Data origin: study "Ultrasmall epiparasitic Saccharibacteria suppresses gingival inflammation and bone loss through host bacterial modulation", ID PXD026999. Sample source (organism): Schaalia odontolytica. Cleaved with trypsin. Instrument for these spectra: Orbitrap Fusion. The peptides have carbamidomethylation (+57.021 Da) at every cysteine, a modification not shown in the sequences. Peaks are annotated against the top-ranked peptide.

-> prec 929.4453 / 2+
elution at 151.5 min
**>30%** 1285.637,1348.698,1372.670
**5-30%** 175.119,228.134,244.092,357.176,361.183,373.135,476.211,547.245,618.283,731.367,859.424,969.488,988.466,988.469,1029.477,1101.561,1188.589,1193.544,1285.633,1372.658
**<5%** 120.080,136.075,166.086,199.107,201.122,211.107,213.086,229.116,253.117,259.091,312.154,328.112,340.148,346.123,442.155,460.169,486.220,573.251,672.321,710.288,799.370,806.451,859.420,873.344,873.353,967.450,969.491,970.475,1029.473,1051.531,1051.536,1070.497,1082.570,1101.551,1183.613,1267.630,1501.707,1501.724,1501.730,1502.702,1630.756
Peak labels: y1 +R = 175.119 | y3 +AD = 361.183 | y4 +D = 476.211 | y5 +A = 547.245 | y6 +A = 618.283 | y7 +I = 731.367 | y8 +Q = 859.424 | y9 +E = 988.469 | y10 +L = 1101.551 | y11 +S = 1188.589 | y12 +P = 1285.637 | y13 +S = 1372.670 | y14 +E = 1501.707 | y15 +E = 1630.756 | b2 +IN = 228.134 | b3 +E = 357.176 | b4 +E = 486.220 | b5 +S = 573.251 | y12-H2O = 1267.630 | b2-NH3 = 211.107 | b3-NH3 = 340.148 | int. SL = 201.122 | int. NE = 244.092 | int. EE = 259.091 | int. EES-H2O = 328.112 | int. EES = 346.123 | int. NEE = 373.135 | int. NEES = 460.169
Top candidate: INEESPSLEQIAADADR
Certainty: high
Runners-up: none close
Mods: none
Molecular formula: C76H124N22O32
Specificity: one end was not made by the enzyme
Stretches of unproven order: I1-N2, A15-D16